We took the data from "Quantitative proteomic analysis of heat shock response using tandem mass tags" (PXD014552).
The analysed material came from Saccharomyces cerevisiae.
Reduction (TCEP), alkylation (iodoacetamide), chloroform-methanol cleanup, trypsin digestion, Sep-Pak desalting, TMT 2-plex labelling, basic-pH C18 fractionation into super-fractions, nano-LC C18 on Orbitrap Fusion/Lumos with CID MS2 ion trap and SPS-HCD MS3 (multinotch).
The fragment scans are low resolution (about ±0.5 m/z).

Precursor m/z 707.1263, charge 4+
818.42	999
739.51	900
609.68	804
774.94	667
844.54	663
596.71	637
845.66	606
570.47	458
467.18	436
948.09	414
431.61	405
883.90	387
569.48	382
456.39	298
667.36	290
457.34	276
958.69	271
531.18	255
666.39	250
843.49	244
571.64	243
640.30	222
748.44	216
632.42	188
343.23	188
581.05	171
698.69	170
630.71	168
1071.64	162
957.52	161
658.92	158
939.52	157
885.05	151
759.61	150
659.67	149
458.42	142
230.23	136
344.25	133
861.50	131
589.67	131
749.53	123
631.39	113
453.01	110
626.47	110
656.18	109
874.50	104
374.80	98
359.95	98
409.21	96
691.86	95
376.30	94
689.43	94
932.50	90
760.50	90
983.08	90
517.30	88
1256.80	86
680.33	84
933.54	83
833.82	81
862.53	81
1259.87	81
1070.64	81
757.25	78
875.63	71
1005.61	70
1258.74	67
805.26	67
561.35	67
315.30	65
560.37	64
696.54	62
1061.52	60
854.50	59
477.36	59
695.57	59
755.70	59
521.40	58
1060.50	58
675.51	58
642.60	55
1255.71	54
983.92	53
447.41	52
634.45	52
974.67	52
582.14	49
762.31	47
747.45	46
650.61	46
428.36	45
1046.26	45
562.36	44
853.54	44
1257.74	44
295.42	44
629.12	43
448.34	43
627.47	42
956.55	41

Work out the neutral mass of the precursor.
Multiplying (m/z − 1.00728) by 4 gives a neutral mass of 2824.476 Da.

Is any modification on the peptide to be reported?
Yes, report a TMT 6/10/11-plex tag on the N-terminus, carbamidomethylation on C12 and a TMT 6/10/11-plex tag on K21.

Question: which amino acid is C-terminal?
R = arginine.

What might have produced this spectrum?
[+229.1629]-GSFINIAQMSAC[+57.0215]VGQQSVEGK[+229.1629]R
ID confidence: confident
Not ruled out: -

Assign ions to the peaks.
{"818.42": "y13^2 or y20^3", "609.68": "y9^2", "844.54": "b6-NH3", "883.90": "y14^2", "666.39": "b11-H2O^2", "843.49": "b6-H2O", "748.44": "b5", "581.05": "y8^2", "658.92": "y10^2", "861.50": "b6", "749.53": "b5+i", "453.01": "y6^2", "359.95": "y4^2", "932.50": "b7", "983.08": "y16^2", "862.53": "b6+i", "521.40": "b3", "1060.50": "b8", "675.51": "b11^2", "634.45": "b4", "295.42": "y3^2"}

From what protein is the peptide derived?
DNA-directed RNA polymerase II subunit RPB1 (RPO21, P04050), residues 753 to 774.

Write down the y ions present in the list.
y3, y4, y6, y8, y9, y10, y14 and y16.

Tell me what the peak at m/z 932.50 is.
The ion b7 gives the peak at m/z 932.50; it corresponds to the first 7 residues (GSFINIA), charge 1+.

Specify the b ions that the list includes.
b3, b4, b5, b6, b7, b8 and b11.